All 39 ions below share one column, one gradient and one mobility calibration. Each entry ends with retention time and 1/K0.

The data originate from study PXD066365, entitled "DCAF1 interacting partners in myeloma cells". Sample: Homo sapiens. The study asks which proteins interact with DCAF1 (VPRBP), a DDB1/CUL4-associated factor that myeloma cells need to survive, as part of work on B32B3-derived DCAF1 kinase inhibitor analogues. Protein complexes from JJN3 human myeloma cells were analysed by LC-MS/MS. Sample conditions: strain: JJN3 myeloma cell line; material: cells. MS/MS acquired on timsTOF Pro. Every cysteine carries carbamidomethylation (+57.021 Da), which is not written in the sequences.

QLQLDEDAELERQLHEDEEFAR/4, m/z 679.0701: 89.3 min, 1/K0 0.890
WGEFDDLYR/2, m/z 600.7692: 85.6 min, 1/K0 0.898
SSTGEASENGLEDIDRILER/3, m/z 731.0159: 91.7 min, 1/K0 0.914
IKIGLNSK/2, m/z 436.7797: 37.9 min, 1/K0 0.792
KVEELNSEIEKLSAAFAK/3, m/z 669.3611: 91.0 min, 1/K0 0.907
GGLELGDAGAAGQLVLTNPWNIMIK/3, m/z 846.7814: 112.3 min, 1/K0 1.093
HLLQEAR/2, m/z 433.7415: 13.3 min, 1/K0 0.803
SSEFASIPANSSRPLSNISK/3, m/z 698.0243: 67.6 min, 1/K0 0.855
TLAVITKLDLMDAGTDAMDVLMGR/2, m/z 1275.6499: 113.6 min, 1/K0 1.370
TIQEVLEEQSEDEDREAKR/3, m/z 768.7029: 60.0 min, 1/K0 0.923
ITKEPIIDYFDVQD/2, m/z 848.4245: 95.5 min, 1/K0 1.078
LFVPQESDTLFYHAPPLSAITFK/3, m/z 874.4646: 105.4 min, 1/K0 0.976
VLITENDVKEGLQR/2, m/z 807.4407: 63.1 min, 1/K0 1.105
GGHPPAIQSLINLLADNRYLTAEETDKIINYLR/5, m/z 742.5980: 113.7 min, 1/K0 0.982
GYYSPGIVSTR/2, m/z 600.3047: 55.7 min, 1/K0 0.894
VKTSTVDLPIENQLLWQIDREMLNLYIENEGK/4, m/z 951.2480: 115.3 min, 1/K0 1.088
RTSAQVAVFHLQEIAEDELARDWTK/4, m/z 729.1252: 99.9 min, 1/K0 0.972
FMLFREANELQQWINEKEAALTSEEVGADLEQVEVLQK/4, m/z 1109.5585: 113.7 min, 1/K0 1.252
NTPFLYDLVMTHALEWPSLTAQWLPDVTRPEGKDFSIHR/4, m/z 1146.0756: 113.9 min, 1/K0 1.195
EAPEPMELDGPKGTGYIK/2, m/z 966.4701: 66.8 min, 1/K0 1.110
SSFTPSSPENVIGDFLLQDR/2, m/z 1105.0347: 108.9 min, 1/K0 1.199
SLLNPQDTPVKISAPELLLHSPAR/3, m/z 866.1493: 94.3 min, 1/K0 1.116
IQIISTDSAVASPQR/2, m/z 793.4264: 64.9 min, 1/K0 1.013
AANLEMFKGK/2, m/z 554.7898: 45.8 min, 1/K0 0.870
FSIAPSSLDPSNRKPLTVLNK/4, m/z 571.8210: 79.8 min, 1/K0 0.849
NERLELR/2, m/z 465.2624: 33.1 min, 1/K0 0.800
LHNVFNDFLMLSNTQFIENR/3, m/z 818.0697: 107.5 min, 1/K0 0.955
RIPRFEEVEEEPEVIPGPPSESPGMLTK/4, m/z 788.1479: 87.7 min, 1/K0 0.921
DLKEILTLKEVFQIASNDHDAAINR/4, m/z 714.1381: 102.4 min, 1/K0 0.927
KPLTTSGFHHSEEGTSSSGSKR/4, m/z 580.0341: 11.8 min, 1/K0 0.853
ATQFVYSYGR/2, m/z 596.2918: 56.5 min, 1/K0 0.892
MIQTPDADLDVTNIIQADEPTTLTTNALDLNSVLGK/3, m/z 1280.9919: 112.7 min, 1/K0 1.145
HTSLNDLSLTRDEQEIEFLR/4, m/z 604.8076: 89.9 min, 1/K0 0.857
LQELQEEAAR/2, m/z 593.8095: 42.0 min, 1/K0 0.874
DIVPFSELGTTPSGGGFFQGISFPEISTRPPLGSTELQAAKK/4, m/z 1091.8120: 109.9 min, 1/K0 1.168
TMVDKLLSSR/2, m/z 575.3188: 61.9 min, 1/K0 0.896
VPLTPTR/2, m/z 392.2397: 36.4 min, 1/K0 0.753
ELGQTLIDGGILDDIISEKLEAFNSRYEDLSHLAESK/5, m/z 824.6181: 112.4 min, 1/K0 1.002
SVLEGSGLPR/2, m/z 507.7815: 53.5 min, 1/K0 0.821